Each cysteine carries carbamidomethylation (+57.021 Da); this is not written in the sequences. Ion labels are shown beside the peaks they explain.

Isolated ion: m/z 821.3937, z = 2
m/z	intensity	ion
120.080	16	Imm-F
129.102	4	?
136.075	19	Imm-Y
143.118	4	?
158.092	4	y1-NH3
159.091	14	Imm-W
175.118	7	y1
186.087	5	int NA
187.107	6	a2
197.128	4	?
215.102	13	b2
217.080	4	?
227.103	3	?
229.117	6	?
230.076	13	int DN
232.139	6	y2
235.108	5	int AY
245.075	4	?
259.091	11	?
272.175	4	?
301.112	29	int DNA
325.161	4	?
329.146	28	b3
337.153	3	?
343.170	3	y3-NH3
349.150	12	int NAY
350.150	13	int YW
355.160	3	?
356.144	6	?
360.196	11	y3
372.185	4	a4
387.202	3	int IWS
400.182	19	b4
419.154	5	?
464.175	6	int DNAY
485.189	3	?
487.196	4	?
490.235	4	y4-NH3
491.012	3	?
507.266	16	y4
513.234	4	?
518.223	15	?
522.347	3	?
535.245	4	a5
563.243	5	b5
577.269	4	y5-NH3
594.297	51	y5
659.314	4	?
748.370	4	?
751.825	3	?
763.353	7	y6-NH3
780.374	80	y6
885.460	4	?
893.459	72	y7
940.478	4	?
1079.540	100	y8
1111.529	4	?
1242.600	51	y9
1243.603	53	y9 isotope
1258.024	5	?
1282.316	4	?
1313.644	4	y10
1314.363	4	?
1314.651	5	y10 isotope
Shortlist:
#1 VDNAYWIWSFQGR	firm
Mods: none | Matched intensity: 84% | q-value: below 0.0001 | Residues the ladder does not order: V1-D2

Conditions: The sample under study is from Mytilus edulis. Recorded for this sample: material: digestive gland mitochondria; extract: phosphoprotein enrichment; treatment: normoxic control. The digest was prepared with trypsin. Spectra from Q Exactive.